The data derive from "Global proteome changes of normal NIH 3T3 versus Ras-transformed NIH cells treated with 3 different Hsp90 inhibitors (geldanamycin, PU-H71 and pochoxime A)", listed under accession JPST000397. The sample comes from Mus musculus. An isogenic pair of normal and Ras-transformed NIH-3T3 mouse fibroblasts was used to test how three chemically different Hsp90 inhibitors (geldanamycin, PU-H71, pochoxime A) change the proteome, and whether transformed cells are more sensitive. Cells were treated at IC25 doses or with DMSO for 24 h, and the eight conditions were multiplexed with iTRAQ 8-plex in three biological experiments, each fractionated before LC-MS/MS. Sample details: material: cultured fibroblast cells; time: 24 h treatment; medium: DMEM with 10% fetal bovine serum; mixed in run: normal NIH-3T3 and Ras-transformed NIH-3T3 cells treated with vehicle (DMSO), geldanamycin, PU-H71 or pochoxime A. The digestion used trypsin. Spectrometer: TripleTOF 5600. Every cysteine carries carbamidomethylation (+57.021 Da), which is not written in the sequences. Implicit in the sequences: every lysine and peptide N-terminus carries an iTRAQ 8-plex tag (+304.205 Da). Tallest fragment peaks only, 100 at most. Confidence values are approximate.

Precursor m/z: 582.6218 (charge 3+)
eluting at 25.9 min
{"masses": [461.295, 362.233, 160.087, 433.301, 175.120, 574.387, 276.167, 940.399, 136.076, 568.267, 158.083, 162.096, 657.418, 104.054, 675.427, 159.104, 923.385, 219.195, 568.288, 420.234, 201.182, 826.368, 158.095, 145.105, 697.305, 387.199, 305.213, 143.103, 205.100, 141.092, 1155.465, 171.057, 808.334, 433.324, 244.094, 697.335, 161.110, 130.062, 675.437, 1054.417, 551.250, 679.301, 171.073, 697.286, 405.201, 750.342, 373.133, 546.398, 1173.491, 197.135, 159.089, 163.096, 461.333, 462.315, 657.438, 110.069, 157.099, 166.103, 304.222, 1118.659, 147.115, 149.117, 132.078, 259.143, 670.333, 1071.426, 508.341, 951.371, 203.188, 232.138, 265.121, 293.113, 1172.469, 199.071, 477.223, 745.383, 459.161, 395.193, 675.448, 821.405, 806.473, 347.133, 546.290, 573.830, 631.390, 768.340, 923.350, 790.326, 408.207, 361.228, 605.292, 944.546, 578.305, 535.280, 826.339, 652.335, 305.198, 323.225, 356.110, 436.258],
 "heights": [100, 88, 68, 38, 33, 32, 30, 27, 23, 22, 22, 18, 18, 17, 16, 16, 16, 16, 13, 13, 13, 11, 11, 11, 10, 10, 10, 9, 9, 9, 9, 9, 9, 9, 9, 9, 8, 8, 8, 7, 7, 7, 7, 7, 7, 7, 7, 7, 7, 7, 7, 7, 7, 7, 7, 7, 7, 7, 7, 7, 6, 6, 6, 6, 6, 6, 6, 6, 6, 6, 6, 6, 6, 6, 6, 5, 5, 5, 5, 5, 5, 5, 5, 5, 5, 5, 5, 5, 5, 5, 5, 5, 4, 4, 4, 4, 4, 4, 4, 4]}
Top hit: GVITMNEEYETR
Match confidence: confident, 99%
Theoretical neutral mass: 1744.8609 Da
Error: -9.9 ppm
Explained intensity: 51%
Bond coverage: 10 of 11
Source protein: Phosphatidylglycerophosphatase and protein-tyrosine phosphatase 1 (Ptpmt1, Q66GT5)
Precursor neutral mass: 1744.844 Da
Residues the ladder does not order: Y9-E10
Fragment assignments: y1 175.12, y2 276.17, y4 568.27, y5 697.31, y6 826.37, y7 940.40, y8 1071.43, y9 1172.47, b1 362.23, b2 461.30, b3 574.39, b4 675.44, b5 806.47, y1-NH3 158.10, y2-NH3 259.14, y3-H2O 387.20, y4-NH3 551.25, y5-H2O 679.30, y6-H2O 808.33, y7-NH3 923.39, y8-NH3 1054.42, y9-NH3 1155.47, b4-H2O 657.42, a2 433.30, a3 546.40, internal NE 244.09, internal EY 293.11, internal NEE 373.13, M immonium 104.05, Y immonium 136.08, cleaved tag 305.21